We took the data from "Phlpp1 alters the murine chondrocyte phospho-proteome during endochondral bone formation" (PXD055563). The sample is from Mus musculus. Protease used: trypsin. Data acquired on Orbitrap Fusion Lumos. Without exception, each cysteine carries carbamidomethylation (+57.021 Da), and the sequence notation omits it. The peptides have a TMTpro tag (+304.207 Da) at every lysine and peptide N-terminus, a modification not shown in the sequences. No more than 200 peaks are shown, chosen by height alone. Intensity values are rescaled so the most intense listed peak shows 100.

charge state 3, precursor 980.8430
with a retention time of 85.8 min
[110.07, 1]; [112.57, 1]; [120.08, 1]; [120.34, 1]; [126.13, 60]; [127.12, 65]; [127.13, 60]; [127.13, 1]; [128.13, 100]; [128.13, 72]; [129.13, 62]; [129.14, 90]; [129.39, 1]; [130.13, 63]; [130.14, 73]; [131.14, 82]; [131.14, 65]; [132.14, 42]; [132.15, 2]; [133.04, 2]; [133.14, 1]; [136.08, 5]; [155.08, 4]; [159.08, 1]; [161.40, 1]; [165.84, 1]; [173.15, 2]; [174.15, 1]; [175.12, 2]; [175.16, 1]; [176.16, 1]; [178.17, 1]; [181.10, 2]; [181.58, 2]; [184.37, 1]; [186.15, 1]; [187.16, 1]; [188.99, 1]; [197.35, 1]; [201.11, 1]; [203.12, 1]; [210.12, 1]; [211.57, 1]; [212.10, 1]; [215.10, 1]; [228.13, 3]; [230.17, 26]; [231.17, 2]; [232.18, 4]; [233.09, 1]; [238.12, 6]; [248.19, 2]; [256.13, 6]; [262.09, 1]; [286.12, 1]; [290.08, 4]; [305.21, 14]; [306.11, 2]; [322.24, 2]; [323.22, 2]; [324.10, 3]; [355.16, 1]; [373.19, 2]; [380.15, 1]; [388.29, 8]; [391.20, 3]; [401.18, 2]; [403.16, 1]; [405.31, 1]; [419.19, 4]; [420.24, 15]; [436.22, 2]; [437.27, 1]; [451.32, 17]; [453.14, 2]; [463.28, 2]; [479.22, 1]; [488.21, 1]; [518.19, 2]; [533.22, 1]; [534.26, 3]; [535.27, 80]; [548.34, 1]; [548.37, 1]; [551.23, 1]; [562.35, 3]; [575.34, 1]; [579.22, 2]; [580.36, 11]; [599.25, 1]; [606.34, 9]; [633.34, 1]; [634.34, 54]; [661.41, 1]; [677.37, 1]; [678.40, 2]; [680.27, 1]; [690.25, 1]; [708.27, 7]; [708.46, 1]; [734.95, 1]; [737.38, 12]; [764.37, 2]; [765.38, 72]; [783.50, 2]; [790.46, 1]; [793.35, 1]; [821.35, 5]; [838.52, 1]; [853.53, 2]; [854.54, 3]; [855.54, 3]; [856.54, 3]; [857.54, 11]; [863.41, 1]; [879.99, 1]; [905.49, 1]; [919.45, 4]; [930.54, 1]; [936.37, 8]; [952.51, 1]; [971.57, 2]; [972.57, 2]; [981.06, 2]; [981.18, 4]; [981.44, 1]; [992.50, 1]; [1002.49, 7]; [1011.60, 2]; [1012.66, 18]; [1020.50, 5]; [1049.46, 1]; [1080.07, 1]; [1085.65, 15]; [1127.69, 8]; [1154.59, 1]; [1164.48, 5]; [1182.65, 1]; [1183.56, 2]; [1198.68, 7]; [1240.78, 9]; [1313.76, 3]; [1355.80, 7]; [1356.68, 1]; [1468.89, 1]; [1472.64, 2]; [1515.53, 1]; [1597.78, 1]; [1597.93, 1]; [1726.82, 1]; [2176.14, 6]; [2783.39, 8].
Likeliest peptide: DDVMPGTYCEIDLDKEK (almost certain, 99%)
PTMs: only the fixed ones
Chemical formula: C109[13C]21H209N23[15N]6O42S2
Monoisotopic mass: 2939.5078 Da
Mass error: -0.2 ppm
Organism: Mus musculus
Neutral mass: 2939.507 Da
Peak assignments: reporter at 126.13; reporter at 127.12; reporter at 127.13; reporter at 127.13; reporter at 128.13; reporter at 128.13; reporter at 129.13; reporter at 129.14; reporter at 130.13; reporter at 130.14; reporter at 131.14; reporter at 131.14; reporter at 132.14; reporter at 132.15; immonium C(cam) at 133.04; reporter at 133.14; immonium Y at 136.08; internal-PG at 155.08; internal-GT at 159.08; internal-DV at 215.10; internal-PGT-H2O at 238.12; internal-PGT at 256.13; internal-CE-CO at 262.09; internal-MPG at 286.12; internal-CE at 290.08; whole tag at 305.21; internal-YC at 324.10; internal-CEI at 403.16; internal-PGTY at 419.19; b1+ at 420.24; y1+ at 451.32; internal-YCE at 453.14; internal-CEID at 518.19; b2+ at 535.27; internal-DK at 548.34; y2-H2O+ at 562.35; internal-PGTYC at 579.22; y2+ at 580.36; a3+ at 606.34; b3+ at 634.34; internal-DKE at 677.37; y6++ at 678.40; internal-PGTYCE at 708.27; y7++ at 734.95; a4+ at 737.38; b4+ at 765.38; y8-H2O++ at 790.46; b6+ at 919.45; y10-NH3++ at 952.51; a7+ at 992.50; b7-H2O+ at 1002.49; y3+ at 1012.66; b7+ at 1020.50; y13-NH3++ at 1080.07; y4+ at 1127.69; b8+ at 1183.56; y5+ at 1240.78; y6+ at 1355.80; y7+ at 1468.89; b10+ at 1472.64; y8+ at 1597.93; y13+ at 2176.14